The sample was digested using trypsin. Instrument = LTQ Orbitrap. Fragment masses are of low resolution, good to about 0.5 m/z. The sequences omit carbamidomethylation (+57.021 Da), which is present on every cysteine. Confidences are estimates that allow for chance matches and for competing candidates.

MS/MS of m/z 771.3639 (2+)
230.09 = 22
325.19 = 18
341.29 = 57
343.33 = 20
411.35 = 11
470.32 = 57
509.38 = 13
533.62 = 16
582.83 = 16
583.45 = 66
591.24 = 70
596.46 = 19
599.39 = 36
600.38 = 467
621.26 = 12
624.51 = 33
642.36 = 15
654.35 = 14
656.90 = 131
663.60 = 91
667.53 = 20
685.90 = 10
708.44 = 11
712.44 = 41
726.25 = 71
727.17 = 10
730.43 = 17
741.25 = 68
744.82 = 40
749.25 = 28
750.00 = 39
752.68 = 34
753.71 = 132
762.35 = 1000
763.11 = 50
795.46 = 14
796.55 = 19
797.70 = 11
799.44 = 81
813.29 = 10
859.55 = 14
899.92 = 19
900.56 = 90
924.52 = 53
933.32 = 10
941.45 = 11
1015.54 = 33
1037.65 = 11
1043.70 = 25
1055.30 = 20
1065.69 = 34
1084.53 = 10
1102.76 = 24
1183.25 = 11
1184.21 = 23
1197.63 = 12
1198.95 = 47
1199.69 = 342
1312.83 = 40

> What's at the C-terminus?
Arginine, written R.

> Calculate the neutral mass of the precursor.
Neutral mass: 1540.713 Da; formula: (m/z − 1.00728) × 2.

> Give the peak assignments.
341.29 y2 +CR[Label:13C(6)], 470.32 y3 +E, 583.45 y4 +L, 712.44 y5 +E, 799.44 y6 +S, 900.56 y7 +T, 1015.54 y8 +D, 1199.69 y10 +PS, 600.38 y10^2+, 1312.83 y11 +L, 656.90 y11^2+, 230.09 b2 +QT, 624.51 b6-H2O, 762.35 precursor-H2O^2+

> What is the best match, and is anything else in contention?
QTLPSDTSELECR[Label:13C(6)] [99%]

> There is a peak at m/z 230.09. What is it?
m/z 230.09 is identified as b2, representing the first 2 residues (QT), charge 1+.

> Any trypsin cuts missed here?
No.

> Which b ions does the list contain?
b2.

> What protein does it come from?
Actin-binding protein WASF2 (Wasf2, Q8BH43), residues 16 to 28.